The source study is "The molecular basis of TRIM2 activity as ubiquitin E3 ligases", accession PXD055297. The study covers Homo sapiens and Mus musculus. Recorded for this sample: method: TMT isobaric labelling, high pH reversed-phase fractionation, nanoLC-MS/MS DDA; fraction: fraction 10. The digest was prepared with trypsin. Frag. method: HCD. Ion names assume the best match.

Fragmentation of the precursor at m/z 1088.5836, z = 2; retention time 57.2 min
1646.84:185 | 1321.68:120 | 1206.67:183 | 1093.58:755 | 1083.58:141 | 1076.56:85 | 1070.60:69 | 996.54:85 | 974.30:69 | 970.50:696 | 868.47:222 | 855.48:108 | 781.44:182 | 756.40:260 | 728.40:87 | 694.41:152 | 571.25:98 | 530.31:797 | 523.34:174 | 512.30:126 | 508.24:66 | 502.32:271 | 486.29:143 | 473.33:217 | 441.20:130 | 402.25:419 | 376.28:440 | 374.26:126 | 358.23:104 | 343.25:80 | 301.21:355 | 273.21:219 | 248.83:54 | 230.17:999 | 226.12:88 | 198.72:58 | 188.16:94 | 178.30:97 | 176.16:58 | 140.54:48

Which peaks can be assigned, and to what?
| m/z | ion |
|---|---|
| 376.28 | y1 +K[+229.1629] |
| 523.34 | y2 +F |
| 694.41 | y4 +GN |
| 781.44 | y5 +S |
| 868.47 | y6 +S |
| 996.54 | y7 +Q |
| 1093.58 | y8 +P |
| 1206.67 | y9 +L |
| 1321.68 | y10 +D |
| 1646.84 | y13 +PEV |
| 301.21 | b1 +[+229.1629]-A |
| 402.25 | b2 +T |
| 530.31 | b3 +Q |
| 756.40 | b5 +PE |
| 855.48 | b6 +V |
| 970.50 | b7 +D |
| 1083.58 | b8 +L |
| 1076.56 | y8-17 |
| 512.30 | b3-18 |
| 273.21 | a1 |
| 374.26 | a2 |
| 502.32 | a3 |
| 226.12 | QP internal |
| 441.20 | PEVD internal |
| 571.25 | PQSSGN internal |
| 230.17 | intact tag |

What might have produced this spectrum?
- [+229.1629]-ATQPEVDLPQSSGNFK[+229.1629]	99%

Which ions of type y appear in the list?
y1, y2, y4, y5, y6, y7, y8, y9, y10 and y13.

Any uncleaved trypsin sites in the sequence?
Missed sites: 0.

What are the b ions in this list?
b1, b2, b3, b5, b6, b7 and b8.

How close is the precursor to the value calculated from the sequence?
The calculated value is m/z 1088.5861, and the resulting error is -2.3 ppm.